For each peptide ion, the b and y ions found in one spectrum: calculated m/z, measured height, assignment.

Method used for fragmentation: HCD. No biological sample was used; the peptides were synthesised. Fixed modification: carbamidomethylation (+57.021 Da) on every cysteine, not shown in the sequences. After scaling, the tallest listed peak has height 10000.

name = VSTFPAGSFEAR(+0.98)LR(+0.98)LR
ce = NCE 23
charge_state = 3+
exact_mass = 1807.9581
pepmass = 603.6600
m/e RelativeIntensity Ion
687.878 10000 y12(2+)
603.314 6001 b6
558.372 4399 y4
445.288 2300 y3
603.833 2300 y10(2+)
187.108 1801 b2
288.203 1700 y2
175.119 1400 y1
761.412 1300 y13(2+)
435.224 1200 b4
715.457 1200 y5
786.494 1200 y6
288.155 800 b3
393.751 800 y6(2+)
811.936 800 y14(2+)
894.436 500 b9
279.690 400 y4(2+)
747.367 400 b8
915.537 400 y7
1023.478 400 b10
358.232 300 y5(2+)
223.148 200 y3(2+)

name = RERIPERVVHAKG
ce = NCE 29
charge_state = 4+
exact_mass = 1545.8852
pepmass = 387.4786
m/e RelativeIntensity Ion
424.914 10000 b10(3+)
448.593 4900 b11(3+)
369.221 2900 y10(3+)
636.868 1000 b10(2+)
204.134 900 y2
221.630 900 b3(2+)
379.228 800 b9(3+)
491.292 700 b12(3+)
496.785 700 y9(2+)
568.338 700 b9(2+)
313.182 600 b7(3+)
275.171 400 y3
391.219 400 b6(2+)
448.259 300 y8(2+)
278.172 200 b4(2+)
286.151 200 b2
346.205 200 b8(3+)
412.230 200 y4
469.270 200 b7(2+)
511.299 200 y5
553.327 200 y10(2+)

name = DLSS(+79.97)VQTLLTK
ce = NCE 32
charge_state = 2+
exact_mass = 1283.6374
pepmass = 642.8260
m/e RelativeIntensity Ion
703.435 10000 y6
147.113 6602 y1
229.118 5898 b2
316.150 5000 b3
1056.534 5000 y9
802.503 4299 y7
248.160 3899 y2
361.245 3000 y3
575.376 3000 y5
474.329 2600 y4
585.312 2100 y10(2+)

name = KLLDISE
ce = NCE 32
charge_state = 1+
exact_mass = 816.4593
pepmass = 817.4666
m/e RelativeIntensity Ion
470.297 10000 b4
583.381 8398 b5
355.270 5298 b3
235.092 2600 y2
670.413 2100 b6
242.186 1600 b2
576.288 1000 y5
348.177 700 y3

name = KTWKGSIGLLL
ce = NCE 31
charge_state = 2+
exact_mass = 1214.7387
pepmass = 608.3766
m/e RelativeIntensity Ion
971.567 10000 b9
245.186 4099 y2
486.287 3000 b9(2+)
858.483 2400 b8
542.829 1700 b10(2+)
1084.651 1600 b10
132.102 1300 y1
801.462 1100 b7
544.324 900 b4
688.378 900 b6
416.229 700 b3
986.603 700 y9
1087.651 700 y10
230.150 400 b2
429.745 400 b8(2+)
800.524 400 y8

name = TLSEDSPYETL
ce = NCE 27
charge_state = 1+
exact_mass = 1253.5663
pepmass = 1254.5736
m/e RelativeIntensity Ion
622.308 10000 y5
1022.431 2100 b9
709.340 1801 y6
1123.479 1200 b10
893.389 900 b8
633.273 800 b6
730.325 600 b7
1040.442 600 y9
546.241 400 b5

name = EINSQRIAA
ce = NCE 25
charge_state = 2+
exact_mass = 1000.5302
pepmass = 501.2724
m/e RelativeIntensity Ion
759.411 10000 y7
645.368 3701 y6
161.092 2400 y2
243.134 2200 b2
430.277 1801 y4
558.336 1600 y5
841.453 1200 b7
380.209 1000 y7(2+)
456.749 1000 b8(2+)
728.369 800 b6
421.230 600 b7(2+)
357.177 400 b3
364.688 400 b6(2+)
274.176 300 y3
436.751 300 y8(2+)
323.188 200 y6(2+)
912.490 200 b8
444.209 100 b4